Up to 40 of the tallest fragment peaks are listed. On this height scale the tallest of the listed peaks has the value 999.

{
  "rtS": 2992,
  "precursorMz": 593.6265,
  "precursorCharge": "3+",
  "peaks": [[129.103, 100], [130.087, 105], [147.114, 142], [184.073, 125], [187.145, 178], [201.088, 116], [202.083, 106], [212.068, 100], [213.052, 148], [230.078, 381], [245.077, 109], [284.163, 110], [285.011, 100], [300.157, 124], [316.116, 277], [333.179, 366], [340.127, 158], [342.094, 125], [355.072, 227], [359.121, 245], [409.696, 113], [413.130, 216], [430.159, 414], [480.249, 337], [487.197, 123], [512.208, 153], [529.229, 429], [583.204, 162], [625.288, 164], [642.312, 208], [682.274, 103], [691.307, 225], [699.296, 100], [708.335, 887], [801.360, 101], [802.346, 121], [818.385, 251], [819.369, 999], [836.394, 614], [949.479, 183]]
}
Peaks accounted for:
| m/z | ion |
|---|---|
| 129.103 | y1-H2O |
| 130.087 | y1-NH3 |
| 147.114 | y1 |
| 201.088 | int(EA) |
| 202.083 | a2 |
| 212.068 | b2-H2O |
| 213.052 | b2-NH3 |
| 230.078 | b2 |
| 245.077 | int(DE) |
| 300.157 | int(EAV) |
| 316.116 | int(DEA) |
| 333.179 | y3 |
| 342.094 | b3-NH3 |
| 359.121 | b3 |
| 409.696 | y7-H2O++ |
| 413.130 | b4-NH3 |
| 430.159 | b4 |
| 480.249 | y4 |
| 529.229 | b5 |
| 625.288 | b6-NH3 |
| 642.312 | b6 |
| 691.307 | y6-NH3 |
| 708.335 | y6 |
| 818.385 | y7-H2O |
| 819.369 | y7-NH3 |
| 836.394 | y7 |
| 949.479 | y8 |
Candidate sequences: {"NDEAVLSTIQNNFGEK": "99%"}
Mods: none
Calculated mass: 1777.8483 Da
Error: +5.3 ppm
Explained intensity: 81%
Bond coverage: 11 of 15
Neutral mass: 1777.858 Da

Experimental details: Species sampled: Homo sapiens. The enzyme used for digestion was trypsin. Fragmentation = HCD.